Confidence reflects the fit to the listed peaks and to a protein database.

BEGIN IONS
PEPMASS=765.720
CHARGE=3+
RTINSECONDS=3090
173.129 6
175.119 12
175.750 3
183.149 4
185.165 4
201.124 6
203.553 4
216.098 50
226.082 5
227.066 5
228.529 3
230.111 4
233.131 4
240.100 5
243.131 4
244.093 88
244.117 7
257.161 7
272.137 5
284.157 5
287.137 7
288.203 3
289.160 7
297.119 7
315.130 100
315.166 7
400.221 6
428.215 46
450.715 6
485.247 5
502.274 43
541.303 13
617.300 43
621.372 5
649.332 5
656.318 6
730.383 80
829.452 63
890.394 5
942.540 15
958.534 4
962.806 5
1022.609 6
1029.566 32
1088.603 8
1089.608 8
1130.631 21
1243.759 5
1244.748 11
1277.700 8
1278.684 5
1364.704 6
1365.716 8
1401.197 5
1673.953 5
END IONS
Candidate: (cam)-DAAIIDSTSSFTSLVLDNVNR
Confidence: 75%
Neutral mass: 2294.138 Da
Annotation: 175.12 [y1], 289.16 [y2], 502.27 [y4], 617.30 [y5], 730.38 [y6], 829.45 [y7], 942.54 [y8], 1029.57 [y9], 1130.63 [y10], 1277.70 [y11], 1364.70 [y12], 244.09 [b2], 315.13 [b3], 428.22 [b4], 541.30 [b5], 656.32 [b6], 272.14 [y2-NH3], 485.25 [y4-NH3], 243.13 [y4-NH3 2+], 226.08 [b2-H2O], 297.12 [b3-H2O], 216.10 [a2], 287.14 [a3], 400.22 [a4], 173.13 [int SL-CO], 201.12 [int SL], 1365.72 [y12 M+1]

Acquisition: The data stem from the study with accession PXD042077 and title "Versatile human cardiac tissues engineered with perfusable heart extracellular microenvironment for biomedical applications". Sample from Sus scrofa domesticus. Recorded for this sample: material: decellularized heart extracellular matrix hydrogel. The proteins underwent trypsin digestion. Spectra were acquired by HCD fragmentation; the instrument was Q Exactive HF.